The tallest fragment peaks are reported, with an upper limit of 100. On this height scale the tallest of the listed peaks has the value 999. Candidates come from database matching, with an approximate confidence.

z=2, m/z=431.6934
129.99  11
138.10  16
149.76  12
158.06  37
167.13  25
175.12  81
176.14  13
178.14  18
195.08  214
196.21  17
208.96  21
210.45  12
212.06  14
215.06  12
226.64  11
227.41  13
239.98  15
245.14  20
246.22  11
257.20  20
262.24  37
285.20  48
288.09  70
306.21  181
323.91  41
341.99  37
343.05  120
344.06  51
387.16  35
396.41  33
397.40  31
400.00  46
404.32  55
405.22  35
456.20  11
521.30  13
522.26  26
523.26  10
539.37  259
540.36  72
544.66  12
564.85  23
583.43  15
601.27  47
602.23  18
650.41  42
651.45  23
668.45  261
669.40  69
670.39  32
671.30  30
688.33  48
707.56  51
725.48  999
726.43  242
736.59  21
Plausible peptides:
#1 HGENYSR (0.99)
Modified residues: none
Calculated mass: 861.3729 Da
Matched intensity: 71%
Backbone bonds with an ion: 5 of 6
Measured neutral mass: 861.372 Da
Order not shown by the fragments: N4-Y5
Peaks accounted for: 158.06 -> y1-NH3, 167.13 -> a2, 175.12 -> y1, 195.08 -> b2, 262.24 -> y2, 306.21 -> b3-H2O, 522.26 -> y4-NH3, 523.26 -> y4-NH3 M+1, 539.37 -> y4, 540.36 -> y4 M+1, 601.27 -> b5, 602.23 -> b5 M+1, 650.41 -> y5-H2O, 668.45 -> y5, 669.40 -> y5 M+1, 688.33 -> b6, 725.48 -> y6, 726.43 -> y6 M+1

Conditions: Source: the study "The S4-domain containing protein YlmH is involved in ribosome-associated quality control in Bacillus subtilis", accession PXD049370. Sample species: Bacillus subtilis subsp. subtilis str. 168. Protease: trypsin. The data come from Q Exactive Plus. Low-resolution MS/MS; allow 0.5 m/z on fragment masses.